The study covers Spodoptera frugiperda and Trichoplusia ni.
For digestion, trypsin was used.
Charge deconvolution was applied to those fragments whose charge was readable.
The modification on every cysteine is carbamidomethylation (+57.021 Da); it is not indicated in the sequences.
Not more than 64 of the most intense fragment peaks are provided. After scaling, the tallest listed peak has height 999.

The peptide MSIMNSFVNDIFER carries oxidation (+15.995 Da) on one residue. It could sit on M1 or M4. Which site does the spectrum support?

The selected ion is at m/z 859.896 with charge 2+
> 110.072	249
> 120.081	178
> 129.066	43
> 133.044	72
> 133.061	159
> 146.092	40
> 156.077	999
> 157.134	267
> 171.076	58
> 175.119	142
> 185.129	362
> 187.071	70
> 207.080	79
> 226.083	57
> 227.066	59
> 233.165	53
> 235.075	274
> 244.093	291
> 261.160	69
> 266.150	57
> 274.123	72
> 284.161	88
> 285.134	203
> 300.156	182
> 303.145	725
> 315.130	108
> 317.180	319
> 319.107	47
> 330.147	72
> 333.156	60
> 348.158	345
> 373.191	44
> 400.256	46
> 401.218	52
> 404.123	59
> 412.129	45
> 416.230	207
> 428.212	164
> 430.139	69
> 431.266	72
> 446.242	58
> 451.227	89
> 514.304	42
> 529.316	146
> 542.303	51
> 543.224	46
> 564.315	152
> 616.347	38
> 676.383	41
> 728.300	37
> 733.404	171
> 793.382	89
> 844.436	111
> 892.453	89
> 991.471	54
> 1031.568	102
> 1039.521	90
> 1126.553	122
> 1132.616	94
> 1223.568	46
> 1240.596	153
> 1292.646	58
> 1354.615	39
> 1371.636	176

A modification at M1 accounts for b2 at 235.075, b3 at 348.158 and y11 at 1371.636, whereas one at M4 does not. M1 is the modified position, so the peptide reads M[Oxidation]SIMNSFVNDIFER.

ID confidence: 99%
Annotated peaks: y1 = 175.119, y3 = 451.227, y4 = 564.315, y6 = 793.382, y7 = 892.453, y8 = 1039.521, y9 = 1126.553, y10 = 1240.596, y11 = 1371.636, b2 = 235.075, b3 = 348.158, y10-17 = 1223.568, y11-17 = 1354.615, b2-64 = 171.076, b3-64 = 284.161, b3-18 = 330.147, a2 = 207.080, immonium F = 120.081